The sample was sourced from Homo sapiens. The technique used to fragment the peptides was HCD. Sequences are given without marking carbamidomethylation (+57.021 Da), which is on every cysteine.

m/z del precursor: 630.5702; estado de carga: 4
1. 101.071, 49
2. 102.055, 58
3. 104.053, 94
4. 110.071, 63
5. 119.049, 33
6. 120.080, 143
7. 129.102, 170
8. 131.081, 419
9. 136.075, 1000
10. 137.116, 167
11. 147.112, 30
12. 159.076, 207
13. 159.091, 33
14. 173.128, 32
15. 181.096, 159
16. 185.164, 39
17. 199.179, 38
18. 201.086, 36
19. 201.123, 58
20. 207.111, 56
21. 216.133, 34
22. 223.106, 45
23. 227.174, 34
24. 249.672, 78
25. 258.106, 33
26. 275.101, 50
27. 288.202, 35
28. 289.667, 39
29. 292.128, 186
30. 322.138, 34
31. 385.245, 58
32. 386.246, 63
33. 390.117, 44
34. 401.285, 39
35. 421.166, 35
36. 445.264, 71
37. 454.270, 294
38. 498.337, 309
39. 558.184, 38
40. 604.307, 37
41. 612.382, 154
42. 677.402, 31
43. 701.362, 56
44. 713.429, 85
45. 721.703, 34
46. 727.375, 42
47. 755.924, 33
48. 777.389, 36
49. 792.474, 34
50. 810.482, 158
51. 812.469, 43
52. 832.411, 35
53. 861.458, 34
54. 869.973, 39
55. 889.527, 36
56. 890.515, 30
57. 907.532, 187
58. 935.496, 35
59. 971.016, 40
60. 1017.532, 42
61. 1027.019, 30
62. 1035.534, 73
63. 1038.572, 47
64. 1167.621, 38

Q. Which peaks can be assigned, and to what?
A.
m/z 288.202: y(2)
m/z 401.285: y(3)
m/z 498.337: y(4)
m/z 249.672: y(4)(2+)
m/z 612.382: y(5)
m/z 713.429: y(6)
m/z 810.482: y(7)
m/z 907.532: y(8)
m/z 454.270: y(8)(2+)
m/z 1038.572: y(9)
m/z 1167.621: y(10)
m/z 755.924: y(13)(2+)
m/z 812.469: y(14)(2+)
m/z 869.973: y(15)(2+)
m/z 935.496: y(16)(2+)
m/z 971.016: y(17)(2+)
m/z 1035.534: y(18)(2+)
m/z 159.076: b(2)
m/z 322.138: b(3)
m/z 792.474: y(7)-18
m/z 889.527: y(8)-18
m/z 890.515: y(8)-17
m/z 445.264: y(8)-18(2+)
m/z 861.458: y(15)-17(2+)
m/z 1027.019: y(18)-17(2+)
m/z 131.081: a(2)
m/z 173.128: int IS-28
m/z 201.086: int EA
m/z 201.123: int IS
m/z 216.133: int SK
m/z 258.106: int QE
m/z 292.128: int YQ
m/z 101.071: immonium Q
m/z 102.055: immonium E
m/z 104.053: immonium M
m/z 136.075: immonium Y

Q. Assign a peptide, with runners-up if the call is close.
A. SAYQEAMDISKKEMPPTNPIRL (prob. 99%)

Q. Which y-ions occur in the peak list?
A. y2, y3, y4, y5, y6, y7, y8, y9, y10, y13, y14, y15, y16, y17 and y18.

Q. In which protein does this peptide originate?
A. 14-3-3 protein sigma (SFN, P31947), residues 149 to 170.

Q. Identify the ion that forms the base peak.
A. The ion immonium Y accounts for m/z 136.075: the immonium ion of tyrosine.